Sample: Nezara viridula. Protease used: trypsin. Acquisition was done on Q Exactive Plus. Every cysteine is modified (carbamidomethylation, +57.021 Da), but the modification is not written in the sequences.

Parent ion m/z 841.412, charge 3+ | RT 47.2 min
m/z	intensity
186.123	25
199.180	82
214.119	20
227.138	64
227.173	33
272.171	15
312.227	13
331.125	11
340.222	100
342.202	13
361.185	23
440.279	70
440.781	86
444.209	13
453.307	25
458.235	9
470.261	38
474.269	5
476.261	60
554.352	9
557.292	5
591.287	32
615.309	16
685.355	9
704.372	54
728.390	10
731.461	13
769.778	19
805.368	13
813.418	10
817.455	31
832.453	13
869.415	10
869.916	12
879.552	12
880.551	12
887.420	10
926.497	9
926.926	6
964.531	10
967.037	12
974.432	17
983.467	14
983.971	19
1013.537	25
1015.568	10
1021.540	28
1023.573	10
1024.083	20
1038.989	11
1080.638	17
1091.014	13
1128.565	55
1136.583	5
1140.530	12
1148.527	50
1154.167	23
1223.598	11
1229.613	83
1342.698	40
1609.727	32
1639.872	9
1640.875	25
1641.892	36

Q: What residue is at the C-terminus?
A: R, arginine.

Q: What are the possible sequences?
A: LIDSQLDKPECSN(deam)GFLLDGFPR
Confidence: near certain

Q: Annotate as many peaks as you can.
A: a2 199.180; y4 476.261; y6 704.372; y20^2+ 1148.527; b2 227.173; y14 1609.727; y5 591.287; y7 817.455; y9 1021.540; y17^2+ iso1 983.971; y2 272.171; y17^2+ 983.467; int. IDSQ 444.209; y19^2+ 1091.014; b3 342.202; y14^2+ 805.368; y15^2+ iso1 869.916; y11 1223.598; int. DSQ 331.125; y18-17^2+ 1038.989; y15^2+ 869.415; y8 964.531; y16^2+ 926.926; b5 557.292

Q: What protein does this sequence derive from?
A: Adenylate kinase (Ak2, A0A9P0MT04), residues 88 to 109.

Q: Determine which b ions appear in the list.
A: b2, b3 and b5.